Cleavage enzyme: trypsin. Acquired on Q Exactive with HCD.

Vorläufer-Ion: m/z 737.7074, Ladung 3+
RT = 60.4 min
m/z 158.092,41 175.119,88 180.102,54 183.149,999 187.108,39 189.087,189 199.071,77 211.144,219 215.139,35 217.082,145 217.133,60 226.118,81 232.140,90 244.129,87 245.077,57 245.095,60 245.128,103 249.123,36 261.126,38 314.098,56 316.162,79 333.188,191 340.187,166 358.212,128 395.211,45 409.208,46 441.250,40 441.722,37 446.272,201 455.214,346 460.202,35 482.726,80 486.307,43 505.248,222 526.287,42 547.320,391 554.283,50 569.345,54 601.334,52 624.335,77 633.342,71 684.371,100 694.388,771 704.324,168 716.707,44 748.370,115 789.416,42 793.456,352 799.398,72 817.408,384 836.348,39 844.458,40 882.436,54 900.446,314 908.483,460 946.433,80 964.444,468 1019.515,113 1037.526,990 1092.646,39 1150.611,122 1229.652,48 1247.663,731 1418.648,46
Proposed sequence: DTDKPFLM(+15.99)PIEDVFTITGR
P(correct): 0.99
Formula: C99H155N23O32S
Monoisotopic mass: 2210.0929 Da
Explained intensity: 91%
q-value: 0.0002
From protein: Elongation factor Tu (tufA, F4LRF2)
Residues: 211-229
Organism: Tepidanaerobacter acetatoxydans
Residues whose order the peaks leave open: D1-T2, D3-K4, P5-F6
Ions assigned:
  158.092 y1-17
  175.119 y1
  183.149 PI-28 internal
  189.087 a2
  199.071 b2-18
  211.144 PI internal
  215.139 TI internal
  217.082 b2
  217.133 PF-28 internal
  232.140 y2
  244.129 DK internal
  245.077 ED internal
  245.095 M(+15.99)P internal
  245.128 PF internal
  249.123 FT internal
  261.126 LM(+15.99) internal
  314.098 b3-18
  316.162 y3-17
  333.188 y3
  340.187 PIE internal
  358.212 PFL internal
  409.208 b7^2
  446.272 y4
  455.214 PIED internal
  460.202 b4
  482.726 b8^2
  486.307 KPFL internal
  505.248 PFLM(+15.99) internal
  547.320 y5
  554.283 PIEDV internal
  624.335 y11^2
  694.388 y6
  704.324 b6
  789.416 a7
  793.456 y7
  799.398 b7-18
  817.408 b7
  900.446 b8-64
  908.483 y8
  946.433 b8-18
  964.444 b8
  1019.515 y9-18
  1037.526 y9
  1150.611 y10
  1229.652 y11-18
  1247.663 y11
  1418.648 b12